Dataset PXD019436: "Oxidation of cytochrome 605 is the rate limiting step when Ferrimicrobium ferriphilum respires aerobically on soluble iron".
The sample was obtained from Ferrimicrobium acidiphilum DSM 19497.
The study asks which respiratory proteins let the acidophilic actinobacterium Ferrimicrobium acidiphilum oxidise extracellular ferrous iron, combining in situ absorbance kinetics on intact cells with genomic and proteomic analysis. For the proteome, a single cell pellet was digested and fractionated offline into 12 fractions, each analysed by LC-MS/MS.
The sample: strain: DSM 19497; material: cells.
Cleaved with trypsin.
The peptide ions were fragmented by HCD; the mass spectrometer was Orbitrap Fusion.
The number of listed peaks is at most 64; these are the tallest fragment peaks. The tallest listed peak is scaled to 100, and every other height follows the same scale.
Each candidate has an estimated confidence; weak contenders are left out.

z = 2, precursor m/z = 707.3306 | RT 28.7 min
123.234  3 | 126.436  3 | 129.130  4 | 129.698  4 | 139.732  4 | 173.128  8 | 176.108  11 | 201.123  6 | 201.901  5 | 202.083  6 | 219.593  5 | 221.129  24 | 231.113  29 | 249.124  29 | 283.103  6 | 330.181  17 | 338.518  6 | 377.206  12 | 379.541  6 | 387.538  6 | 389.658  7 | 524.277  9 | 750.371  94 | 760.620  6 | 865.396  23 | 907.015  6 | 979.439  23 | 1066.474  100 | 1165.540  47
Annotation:
1066.474  y(9)
750.371  y(6)
1165.540  y(10)
231.113  b(2)-H2O
249.124  b(2)
221.129  a(2)
865.396  y(7)
979.439  y(8)
330.181  b(3)-H2O
377.206  y(3)
524.277  y(4)
173.128  internal TV-CO
201.123  internal TV
202.083  internal SN
ID: FTVSNDPEFTEK
Match confidence: 0.99
Elemental formula: C63H92N14O23; Calculated mass: 1412.6460 Da; Error: +0.5 ppm; Cleavages seen: 7 of 11; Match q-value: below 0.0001